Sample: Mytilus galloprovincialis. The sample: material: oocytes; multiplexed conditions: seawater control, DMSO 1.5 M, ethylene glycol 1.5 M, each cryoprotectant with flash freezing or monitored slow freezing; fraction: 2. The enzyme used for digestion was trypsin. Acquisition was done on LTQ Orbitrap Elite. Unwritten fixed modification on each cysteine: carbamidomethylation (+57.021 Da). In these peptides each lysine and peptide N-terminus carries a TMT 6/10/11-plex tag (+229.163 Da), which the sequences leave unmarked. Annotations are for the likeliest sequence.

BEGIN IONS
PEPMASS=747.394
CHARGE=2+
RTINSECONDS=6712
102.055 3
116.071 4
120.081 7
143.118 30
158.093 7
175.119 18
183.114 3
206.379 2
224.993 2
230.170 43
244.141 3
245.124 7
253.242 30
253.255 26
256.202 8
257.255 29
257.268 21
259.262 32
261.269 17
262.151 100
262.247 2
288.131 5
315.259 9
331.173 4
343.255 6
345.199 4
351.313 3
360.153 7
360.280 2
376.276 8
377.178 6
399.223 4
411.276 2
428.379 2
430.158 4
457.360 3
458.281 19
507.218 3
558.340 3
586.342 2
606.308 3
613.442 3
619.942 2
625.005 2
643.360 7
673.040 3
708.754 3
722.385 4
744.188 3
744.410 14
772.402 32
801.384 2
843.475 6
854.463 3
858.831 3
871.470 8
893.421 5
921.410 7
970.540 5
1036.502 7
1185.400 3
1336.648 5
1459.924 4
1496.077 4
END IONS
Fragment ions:
* 120.081 = F immonium
* 158.093 = y1-NH3
* 175.119 = y1
* 230.170 = intact tag
* 244.141 = y2-H2O
* 245.124 = y2-NH3
* 262.151 = y2
* 315.259 = a1
* 343.255 = b1
* 360.153 = y3-NH3
* 377.178 = y3
* 430.158 = int(DQGQ[+0.9840])
* 458.281 = b2
* 507.218 = y4-NH3
* 558.340 = a3
* 586.342 = b3
* 643.360 = b4
* 722.385 = y6
* 744.410 = a5
* 772.402 = b5
* 843.475 = a6
* 871.470 = b6
* 970.540 = b7
* 1036.502 = y9
Best candidate: IDQGQ[+0.9840]VVFN[+0.9840]SR - 99%
Modified residues: deamidation on Q5 and deamidation on N9 | Formula: C62[13C]4H105N16[15N]O22 | Theoretical neutral mass: 1492.7725 Da | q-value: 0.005 | Order taken from the database: none